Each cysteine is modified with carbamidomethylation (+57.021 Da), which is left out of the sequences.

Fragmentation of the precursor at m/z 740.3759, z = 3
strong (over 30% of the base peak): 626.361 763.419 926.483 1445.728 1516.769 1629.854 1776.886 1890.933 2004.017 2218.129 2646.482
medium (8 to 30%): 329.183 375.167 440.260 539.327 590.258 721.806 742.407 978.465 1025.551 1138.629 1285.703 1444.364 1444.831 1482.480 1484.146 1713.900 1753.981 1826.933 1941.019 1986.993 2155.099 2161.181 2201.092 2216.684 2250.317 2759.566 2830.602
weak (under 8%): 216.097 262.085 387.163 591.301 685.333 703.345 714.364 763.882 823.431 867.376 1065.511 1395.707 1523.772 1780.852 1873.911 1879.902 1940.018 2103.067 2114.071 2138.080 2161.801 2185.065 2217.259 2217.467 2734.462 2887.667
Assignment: SQLNM[Oxidation]LACFLVYHSVPAPR (secure, 99%)
Modified residues: oxidation on M5
Formula: C99H155N27O27S2
Intensity explained: 60%
Cleavages seen: 14 of 18
Protein's organism: Mus musculus
Marked peaks: [(440.260, "y4"), (539.327, "y5"), (626.361, "y6"), (763.419, "y7"), (926.483, "y8"), (1025.551, "y9"), (1138.629, "y10"), (1285.703, "y11"), (1445.728, "y12"), (1516.769, "y13"), (1629.854, "y14"), (1776.886, "y15"), (1890.933, "y16"), (2004.017, "y17"), (216.097, "b2"), (329.183, "b3"), (590.258, "b5"), (703.345, "b6"), (714.364, "y12-H2O++"), (1826.933, "y16-CH4SO"), (1873.911, "y16-NH3"), (1940.018, "y17-CH4SO"), (1986.993, "y17-NH3"), (2114.071, "y18-H2O"), (685.333, "b6-H2O"), (262.085, "NM[Oxidation] internal"), (375.167, "LNM[Oxidation] internal"), (1941.019, "y17-CH4SO isotope")]

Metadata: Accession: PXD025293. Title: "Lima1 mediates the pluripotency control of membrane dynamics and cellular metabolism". In terms of species, the sample is from Mus musculus. Recorded for this sample: treatment: proximity-dependent biotinylation of Lima1 interactors; extract: anti-biotin antibody enrichment of biotinylated peptides. Digestion enzyme: trypsin. Measured on timsTOF Pro. Processing: isotope clusters collapsed and converted to charge 1; other peaks left as measured.